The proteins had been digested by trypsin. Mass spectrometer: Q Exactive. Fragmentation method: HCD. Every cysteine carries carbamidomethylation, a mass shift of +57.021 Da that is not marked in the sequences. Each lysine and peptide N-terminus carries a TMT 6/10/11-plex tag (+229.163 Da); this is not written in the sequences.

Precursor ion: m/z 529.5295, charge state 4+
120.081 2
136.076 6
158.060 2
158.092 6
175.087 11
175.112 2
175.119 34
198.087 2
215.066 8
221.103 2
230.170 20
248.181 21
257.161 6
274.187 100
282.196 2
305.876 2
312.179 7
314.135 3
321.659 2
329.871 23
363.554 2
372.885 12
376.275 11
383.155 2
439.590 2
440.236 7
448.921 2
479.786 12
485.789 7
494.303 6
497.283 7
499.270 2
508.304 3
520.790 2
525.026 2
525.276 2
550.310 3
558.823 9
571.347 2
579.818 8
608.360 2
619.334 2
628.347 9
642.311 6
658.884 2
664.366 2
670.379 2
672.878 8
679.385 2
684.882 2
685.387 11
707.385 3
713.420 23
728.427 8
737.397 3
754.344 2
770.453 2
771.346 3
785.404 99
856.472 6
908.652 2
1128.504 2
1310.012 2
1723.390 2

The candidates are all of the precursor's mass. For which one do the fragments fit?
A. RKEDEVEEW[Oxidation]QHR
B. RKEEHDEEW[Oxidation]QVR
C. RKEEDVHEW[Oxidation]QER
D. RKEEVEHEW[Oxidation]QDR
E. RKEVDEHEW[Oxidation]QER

A, RKEDEVEEW[Oxidation]QHR. Count of matched b and y ions: 15 for A, 2 for B, 4 for C, 1 for D and 2 for E.

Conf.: fairly high, 90%
What each peak is: {"175.12": "y1", "312.18": "y2", "440.24": "y3", "642.31": "y4", "321.66": "y4^2+", "771.35": "y5", "1128.50": "y8", "494.30": "b4^2+", "329.87": "b4^3+", "558.82": "b5^2+", "372.89": "b5^3+", "608.36": "b6^2+", "672.88": "b7^2+", "448.92": "b7^3+", "737.40": "b8^2+", "158.09": "y1-17", "485.79": "b4-17^2+", "550.31": "b5-17^2+", "664.37": "b7-17^2+", "525.03": "precursor-18^4+", "525.28": "precursor-17^4+", "230.17": "intact tag"}